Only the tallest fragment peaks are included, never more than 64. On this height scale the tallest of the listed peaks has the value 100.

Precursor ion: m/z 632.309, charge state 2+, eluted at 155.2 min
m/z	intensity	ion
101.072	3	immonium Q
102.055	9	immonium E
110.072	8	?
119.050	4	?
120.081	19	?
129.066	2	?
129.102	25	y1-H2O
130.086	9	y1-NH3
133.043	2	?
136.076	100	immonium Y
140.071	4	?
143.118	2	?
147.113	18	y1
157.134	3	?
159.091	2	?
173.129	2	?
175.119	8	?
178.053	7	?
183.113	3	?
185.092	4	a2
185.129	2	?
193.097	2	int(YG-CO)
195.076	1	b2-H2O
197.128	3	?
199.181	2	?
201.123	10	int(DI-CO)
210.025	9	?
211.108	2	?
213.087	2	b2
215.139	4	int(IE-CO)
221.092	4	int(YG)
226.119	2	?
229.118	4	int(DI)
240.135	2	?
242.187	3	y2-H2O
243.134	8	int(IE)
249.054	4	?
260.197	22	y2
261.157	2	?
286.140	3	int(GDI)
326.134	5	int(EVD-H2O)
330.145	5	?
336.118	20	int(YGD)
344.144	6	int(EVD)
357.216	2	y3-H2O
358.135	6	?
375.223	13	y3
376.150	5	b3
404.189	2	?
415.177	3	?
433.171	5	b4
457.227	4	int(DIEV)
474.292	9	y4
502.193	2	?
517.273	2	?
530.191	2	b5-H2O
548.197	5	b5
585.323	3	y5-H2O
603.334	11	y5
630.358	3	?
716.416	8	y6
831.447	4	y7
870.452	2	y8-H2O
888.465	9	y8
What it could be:
1. [Gln->pyro-Glu]-QTYGDIEVDLK, 0.99
PTMs: cyclisation to pyroglutamate on the N-terminus
Protein: Receptor-type tyrosine-protein phosphatase C (PTPRC, P08575)
Neutral mass: 1262.603 Da
Order not fixed by the main ion series: Q1-T2

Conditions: Sample species: Homo sapiens. Peptides were generated by digestion with trypsin. For these spectra the fragmentation method was HCD.